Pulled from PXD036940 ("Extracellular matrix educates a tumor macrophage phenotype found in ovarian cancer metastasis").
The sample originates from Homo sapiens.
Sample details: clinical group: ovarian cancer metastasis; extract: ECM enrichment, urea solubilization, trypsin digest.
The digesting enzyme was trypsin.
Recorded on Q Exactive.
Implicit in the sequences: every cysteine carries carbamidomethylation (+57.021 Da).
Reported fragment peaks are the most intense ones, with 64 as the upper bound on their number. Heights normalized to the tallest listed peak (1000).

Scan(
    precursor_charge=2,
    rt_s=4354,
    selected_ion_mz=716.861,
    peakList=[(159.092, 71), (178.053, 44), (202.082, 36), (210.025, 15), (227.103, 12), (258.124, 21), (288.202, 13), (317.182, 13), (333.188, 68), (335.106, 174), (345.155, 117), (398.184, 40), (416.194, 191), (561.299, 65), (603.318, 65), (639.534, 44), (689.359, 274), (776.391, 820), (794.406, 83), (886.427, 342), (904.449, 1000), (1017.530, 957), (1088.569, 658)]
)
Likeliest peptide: SAWALQSGALDASR, almost certain, 99%
Mods: none
Molecular formula: C61H97N19O21
Calculated mass: 1431.7106 Da
Share of listed intensity explained: 84%
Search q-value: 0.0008
Protein's organism: Homo sapiens
Measured neutral mass: 1431.707 Da
Peptide ends: one end was not made by the enzyme
Residues the ladder does not order: S1-W3, G8-A9, L10-D11, A12-R14
Annotated peaks:
159.092,W immonium
258.124,int. AW
333.188,y(3)
345.155,b(3)
398.184,b(4)-H2O
416.194,b(4)
561.299,y(5)
689.359,y(7)
776.391,y(8)
904.449,y(9)
1017.530,y(10)
1088.569,y(11)